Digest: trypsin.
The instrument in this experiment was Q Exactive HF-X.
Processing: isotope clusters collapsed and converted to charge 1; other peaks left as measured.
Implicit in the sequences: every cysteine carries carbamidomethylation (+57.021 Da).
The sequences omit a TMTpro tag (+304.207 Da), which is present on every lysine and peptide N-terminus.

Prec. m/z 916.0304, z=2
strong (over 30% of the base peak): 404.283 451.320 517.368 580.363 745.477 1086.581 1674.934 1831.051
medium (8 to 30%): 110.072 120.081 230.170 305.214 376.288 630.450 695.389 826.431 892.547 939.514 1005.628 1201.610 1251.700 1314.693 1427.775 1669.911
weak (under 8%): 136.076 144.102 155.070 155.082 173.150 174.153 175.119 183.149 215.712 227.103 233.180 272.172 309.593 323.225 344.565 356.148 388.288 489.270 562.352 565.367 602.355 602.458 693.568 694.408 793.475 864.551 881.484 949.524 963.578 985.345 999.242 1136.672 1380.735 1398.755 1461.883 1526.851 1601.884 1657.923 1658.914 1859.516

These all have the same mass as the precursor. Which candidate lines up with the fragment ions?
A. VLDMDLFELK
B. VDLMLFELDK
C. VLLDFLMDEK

C
Matches among the b and y ions: 6 for A, 4 for B and 18 for C.

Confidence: confident
Peak annotations: 451.320 = y1, 580.363 = y2, 695.389 = y3, 826.431 = y4, 939.514 = y5, 1086.581 = y6, 1201.610 = y7, 1314.693 = y8, 1427.775 = y9, 404.283 = b1, 517.368 = b2, 630.450 = b3, 745.477 = b4, 892.547 = b5, 1005.628 = b6, 1136.672 = b7, 1251.700 = b8, 1380.735 = b9, 562.352 = y2-18, 376.288 = a1, 602.458 = a3, 864.551 = a5, 1831.051 = parent, 489.270 = internal-LLDF, 120.081 = imm F, 305.214 = whole tag